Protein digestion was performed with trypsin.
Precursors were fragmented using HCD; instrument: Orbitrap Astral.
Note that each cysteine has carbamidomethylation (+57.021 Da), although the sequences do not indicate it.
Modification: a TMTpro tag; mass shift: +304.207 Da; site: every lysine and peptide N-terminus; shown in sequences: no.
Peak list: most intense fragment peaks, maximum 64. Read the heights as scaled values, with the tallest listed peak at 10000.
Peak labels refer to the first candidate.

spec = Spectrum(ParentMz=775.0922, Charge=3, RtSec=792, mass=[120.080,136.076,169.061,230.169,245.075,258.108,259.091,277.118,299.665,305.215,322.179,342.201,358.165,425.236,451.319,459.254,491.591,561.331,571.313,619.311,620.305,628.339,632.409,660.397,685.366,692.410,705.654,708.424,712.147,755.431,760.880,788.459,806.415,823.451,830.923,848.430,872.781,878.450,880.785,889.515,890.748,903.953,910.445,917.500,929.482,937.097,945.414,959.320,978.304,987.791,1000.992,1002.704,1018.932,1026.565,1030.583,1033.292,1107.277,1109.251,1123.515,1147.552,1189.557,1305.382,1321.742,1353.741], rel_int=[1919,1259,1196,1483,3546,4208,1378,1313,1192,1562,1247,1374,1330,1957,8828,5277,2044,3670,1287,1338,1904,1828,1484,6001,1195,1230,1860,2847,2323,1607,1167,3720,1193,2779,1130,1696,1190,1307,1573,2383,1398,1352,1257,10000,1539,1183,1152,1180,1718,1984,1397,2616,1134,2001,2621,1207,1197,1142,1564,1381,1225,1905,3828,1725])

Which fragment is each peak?
y1+ at 451.32, y3+ at 708.42, y4+ at 823.45, b2+ at 561.33, b3+ at 660.40, b4+ at 788.46, b5+ at 917.50, b6+ at 1030.58, y4-NH3+ at 806.42, a3+ at 632.41, int. LLD at 342.20, whole tag at 305.22

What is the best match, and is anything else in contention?
QQVQELLDELDEQK (0.99)

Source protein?
Epidermal growth factor receptor substrate 15 (EPS15, P42566), residues 392 to 405.

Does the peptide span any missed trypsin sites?
No.

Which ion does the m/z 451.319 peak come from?
The signal at m/z 451.319 is annotated y1+: the last residue (K), charge 1+.

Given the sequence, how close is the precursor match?
The error is -0.7 ppm relative to the theoretical m/z of 775.0927.